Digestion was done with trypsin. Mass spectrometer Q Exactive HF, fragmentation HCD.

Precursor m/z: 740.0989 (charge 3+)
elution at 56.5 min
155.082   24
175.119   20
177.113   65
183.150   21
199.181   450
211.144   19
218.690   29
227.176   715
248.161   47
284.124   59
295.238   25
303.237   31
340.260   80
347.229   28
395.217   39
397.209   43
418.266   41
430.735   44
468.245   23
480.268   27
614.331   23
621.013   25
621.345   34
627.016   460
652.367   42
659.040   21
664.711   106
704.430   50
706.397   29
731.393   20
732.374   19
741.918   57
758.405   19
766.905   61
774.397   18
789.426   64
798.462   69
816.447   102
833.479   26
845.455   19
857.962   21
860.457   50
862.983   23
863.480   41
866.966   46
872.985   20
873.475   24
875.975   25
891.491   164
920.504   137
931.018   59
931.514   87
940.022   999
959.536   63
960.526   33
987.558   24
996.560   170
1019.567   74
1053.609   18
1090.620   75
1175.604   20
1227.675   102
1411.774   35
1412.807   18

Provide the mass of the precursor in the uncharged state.
2217.275 Da, which is the difference m/z − 1.00728 multiplied by 3.

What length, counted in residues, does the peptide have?
It has 21 residues.

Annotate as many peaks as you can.
940.022: y18++ | 227.176: b2 | 627.016: y18+++ | 199.181: a2 | 996.560: y19++ | 891.491: y17++ | 920.504: y9 | 664.711: y19+++ | 816.447: y8-NH3 | 1227.675: y12 | 931.514: y18-NH3++ | 340.260: b3 | 1090.620: y11 | 1019.567: y10 | 798.462: y15++ | 931.018: y18-H2O++ | 284.124: internal PGE | 741.918: y14++ | 704.430: y7 | 248.161: y2 | 397.209: internal LPGE | 652.367: internal PGELAK(+56.03) | 863.480: y16++ isotope | 418.266: y4 | 1411.774: y13 | 706.397: y13++ | 347.229: y3 | 833.479: y8 | 987.558: y19-H2O++ | 155.082: internal PG | 468.245: internal PGELA | 862.983: y16++ | 614.331: y12++ | 183.150: internal LP-CO | 211.144: internal LP

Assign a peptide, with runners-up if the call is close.
LLLPGELAK(+56.03)HAVSEGTKAVTK
Confidence: 90%